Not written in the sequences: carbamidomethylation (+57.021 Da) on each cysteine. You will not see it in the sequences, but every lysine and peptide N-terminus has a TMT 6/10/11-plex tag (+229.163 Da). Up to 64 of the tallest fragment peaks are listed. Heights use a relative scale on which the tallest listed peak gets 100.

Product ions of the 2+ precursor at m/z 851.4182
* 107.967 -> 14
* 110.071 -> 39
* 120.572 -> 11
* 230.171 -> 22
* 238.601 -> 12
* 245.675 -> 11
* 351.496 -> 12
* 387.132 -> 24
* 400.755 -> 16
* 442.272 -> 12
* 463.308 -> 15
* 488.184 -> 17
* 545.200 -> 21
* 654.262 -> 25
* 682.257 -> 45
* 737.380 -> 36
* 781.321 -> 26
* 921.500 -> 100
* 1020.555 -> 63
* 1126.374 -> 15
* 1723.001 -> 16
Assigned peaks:
781.321 y6
737.380 b4
921.500 b6 +LA
230.171 tag ion
Ranked matches:
1. CFTVLACSFPDR | low, 60%
2. something else | low, 40%
Neutral mass: 1700.822 Da

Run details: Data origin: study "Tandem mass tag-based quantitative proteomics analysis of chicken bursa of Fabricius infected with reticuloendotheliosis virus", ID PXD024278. Sample organism: Gallus gallus. The sample: strain: specific-pathogen-free chicken; material: bursa of Fabricius; fraction: 5. The sample was digested using trypsin. The measurements used Q Exactive Plus as the mass spectrometer and HCD for fragmentation.